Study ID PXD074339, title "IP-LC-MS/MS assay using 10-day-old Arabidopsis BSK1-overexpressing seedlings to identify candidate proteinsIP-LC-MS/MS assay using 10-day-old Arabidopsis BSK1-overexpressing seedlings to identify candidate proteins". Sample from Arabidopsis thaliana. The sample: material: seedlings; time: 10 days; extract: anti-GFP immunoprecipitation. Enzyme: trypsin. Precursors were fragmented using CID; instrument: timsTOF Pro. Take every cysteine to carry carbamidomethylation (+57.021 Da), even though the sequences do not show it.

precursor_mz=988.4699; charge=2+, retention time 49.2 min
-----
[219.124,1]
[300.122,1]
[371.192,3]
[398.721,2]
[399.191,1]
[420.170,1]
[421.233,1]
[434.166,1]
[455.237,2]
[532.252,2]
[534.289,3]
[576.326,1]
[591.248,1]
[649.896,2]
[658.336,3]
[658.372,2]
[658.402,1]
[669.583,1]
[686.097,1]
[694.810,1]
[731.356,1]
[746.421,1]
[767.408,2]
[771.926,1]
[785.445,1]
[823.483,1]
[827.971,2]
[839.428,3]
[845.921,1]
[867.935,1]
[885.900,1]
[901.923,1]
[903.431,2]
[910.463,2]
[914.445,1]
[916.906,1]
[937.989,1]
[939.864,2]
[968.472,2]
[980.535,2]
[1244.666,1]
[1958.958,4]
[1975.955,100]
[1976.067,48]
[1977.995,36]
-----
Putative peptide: SPDVFDNKYYVDLMNR - 90%
Modified residues: none
Elemental formula: C88H130N22O28S
Precursor mass error: +5.4 ppm
Share of listed intensity explained: 4%
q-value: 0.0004
Neutral mass: 1974.925 Da
Matched peaks: 300.12 b3; 371.19 a4; 399.19 b4; 658.34 y10++; 903.43 b8